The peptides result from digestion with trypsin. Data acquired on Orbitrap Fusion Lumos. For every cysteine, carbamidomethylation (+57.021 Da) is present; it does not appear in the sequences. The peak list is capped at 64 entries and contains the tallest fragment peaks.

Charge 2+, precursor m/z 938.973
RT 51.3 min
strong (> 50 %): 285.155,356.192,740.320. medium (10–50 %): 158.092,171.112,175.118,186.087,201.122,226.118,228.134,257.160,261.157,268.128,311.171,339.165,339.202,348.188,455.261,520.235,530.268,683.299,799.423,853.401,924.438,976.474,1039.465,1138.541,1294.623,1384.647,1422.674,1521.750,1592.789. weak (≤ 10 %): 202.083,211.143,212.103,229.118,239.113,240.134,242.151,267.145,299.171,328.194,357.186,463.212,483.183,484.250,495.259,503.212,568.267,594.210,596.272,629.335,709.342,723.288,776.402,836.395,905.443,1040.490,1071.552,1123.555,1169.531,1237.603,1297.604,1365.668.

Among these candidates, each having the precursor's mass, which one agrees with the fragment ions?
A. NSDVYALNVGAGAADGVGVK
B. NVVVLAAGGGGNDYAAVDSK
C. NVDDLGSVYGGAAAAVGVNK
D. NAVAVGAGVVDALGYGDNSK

Candidate D. Matched fragment ions of the b and y series: 2 for A, 2 for B, 1 for C and 19 for D.

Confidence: almost certain
Peak labels:
158.09 → a2
171.11 → AV internal
186.09 → b2
202.08 → NS internal
228.13 → AVG internal
242.15 → AVA internal
257.16 → a3
267.15 → b3-18
268.13 → b3-17
285.16 → b3
299.17 → AVGA internal
339.17 → b4-17
348.19 → y3
356.19 → b4
455.26 → b5
463.21 → y4
495.26 → b6-17
503.21 → y5-17
520.24 → y5
683.30 → y6
723.29 → y7-17
740.32 → y7
853.40 → y8
924.44 → y9
1039.47 → y10
1138.54 → y11
1237.60 → y12
1294.62 → y13
1365.67 → y14
1422.67 → y15
1521.75 → y16
1592.79 → y17